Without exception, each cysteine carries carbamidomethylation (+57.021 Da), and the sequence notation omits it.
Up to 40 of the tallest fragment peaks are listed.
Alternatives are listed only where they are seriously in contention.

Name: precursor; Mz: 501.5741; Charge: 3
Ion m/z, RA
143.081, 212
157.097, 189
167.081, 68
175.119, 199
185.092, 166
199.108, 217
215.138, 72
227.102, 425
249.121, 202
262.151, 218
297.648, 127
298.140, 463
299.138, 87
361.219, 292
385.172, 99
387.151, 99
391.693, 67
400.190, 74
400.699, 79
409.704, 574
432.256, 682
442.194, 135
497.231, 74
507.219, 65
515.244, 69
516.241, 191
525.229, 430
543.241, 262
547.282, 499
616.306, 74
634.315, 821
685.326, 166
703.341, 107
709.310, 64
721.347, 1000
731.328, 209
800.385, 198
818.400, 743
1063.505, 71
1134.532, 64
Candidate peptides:
  AAPEASGTPSSDAVSR [near certain, 99%]
Mods: none
Molecular formula: C60H99N19O26
Protein: Coronin-1A (CORO1A, P31146)
Taxon: Homo sapiens
Order not shown by the fragments: P3-E4, S6-T8
Assigned peaks: y(1) 175.119, y(2) 262.151, y(3) 361.219, y(4) 432.256, y(5) 547.282, y(6) 634.315, y(7) 721.347, y(8) 818.400, y(8)(2+) 409.704, y(11) 1063.505, y(12) 1134.532, b(2) 143.081, y(6)-H2O 616.306, y(7)-H2O 703.341, y(8)-H2O 800.385, y(8)-H2O(2+) 400.699, internal PS-CO 157.097, internal PS-H2O 167.081, internal PS 185.092, internal TP 199.108, internal PE 227.102, internal APE 298.140, internal PEAS 385.172, internal PSSD 387.151, internal PEASG 442.194, internal PEASGT 543.241

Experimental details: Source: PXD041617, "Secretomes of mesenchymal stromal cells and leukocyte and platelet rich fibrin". This one is from Homo sapiens. Experimental condition: material: L-PRF conditioned medium; extract: conditioned medium, 3 kDa ultrafiltration. The peptides come from proteins digested with trypsin. Fragmentation was carried out by HCD, with LTQ Orbitrap Elite as the instrument.